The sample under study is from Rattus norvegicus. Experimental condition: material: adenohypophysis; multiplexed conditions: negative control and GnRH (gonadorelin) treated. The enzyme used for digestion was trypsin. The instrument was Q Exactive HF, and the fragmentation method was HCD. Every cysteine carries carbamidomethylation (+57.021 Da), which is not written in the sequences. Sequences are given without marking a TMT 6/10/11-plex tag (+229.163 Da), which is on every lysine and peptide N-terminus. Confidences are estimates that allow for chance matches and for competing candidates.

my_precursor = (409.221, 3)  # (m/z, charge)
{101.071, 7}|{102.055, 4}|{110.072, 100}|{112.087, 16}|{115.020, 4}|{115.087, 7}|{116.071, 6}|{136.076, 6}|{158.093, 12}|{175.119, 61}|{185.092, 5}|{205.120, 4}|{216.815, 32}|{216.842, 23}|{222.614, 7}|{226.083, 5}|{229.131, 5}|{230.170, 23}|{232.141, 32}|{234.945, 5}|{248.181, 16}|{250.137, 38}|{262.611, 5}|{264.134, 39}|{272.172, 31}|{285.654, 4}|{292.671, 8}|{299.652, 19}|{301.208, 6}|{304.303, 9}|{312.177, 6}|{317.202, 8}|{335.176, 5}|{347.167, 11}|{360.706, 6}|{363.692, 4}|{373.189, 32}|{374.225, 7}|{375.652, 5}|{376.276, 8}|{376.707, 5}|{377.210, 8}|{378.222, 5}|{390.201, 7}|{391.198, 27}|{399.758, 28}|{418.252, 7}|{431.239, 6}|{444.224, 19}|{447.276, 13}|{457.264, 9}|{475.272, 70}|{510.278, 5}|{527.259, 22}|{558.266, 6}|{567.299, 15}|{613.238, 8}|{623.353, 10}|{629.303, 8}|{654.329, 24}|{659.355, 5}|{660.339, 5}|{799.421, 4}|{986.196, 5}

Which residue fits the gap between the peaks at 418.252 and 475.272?
The gap comes to 57.020. The residue that fits is glycine (G), residue mass 57.021.

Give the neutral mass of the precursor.
Applying (m/z − 1.00728) × 3 yields 1224.641 Da.

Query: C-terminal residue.
Arginine [R].

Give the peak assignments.
y1 (175.12), y2 (272.17), y3++ (205.12), y4 (510.28), y5 (567.30), y6 (654.33), b1 (317.20), b2 (418.25), b3 (475.27), b5 (659.36), y1-NH3 (158.09), b3-H2O (457.26), b7-H2O (799.42), a3 (447.28), immonium H (110.07), immonium R-NH3 (112.09), whole tag (230.17)

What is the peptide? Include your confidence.
1. STGPSGTHPR	very strong

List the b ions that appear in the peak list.
b1, b2, b3 and b5.

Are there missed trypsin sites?
None.

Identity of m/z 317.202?
That's b1 at m/z 317.202, in other words the first residue (S), charge 1+.

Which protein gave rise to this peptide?
Zinc finger-containing ubiquitin peptidase 1 (Zup1, Q5U2S3), residues 447 to 456.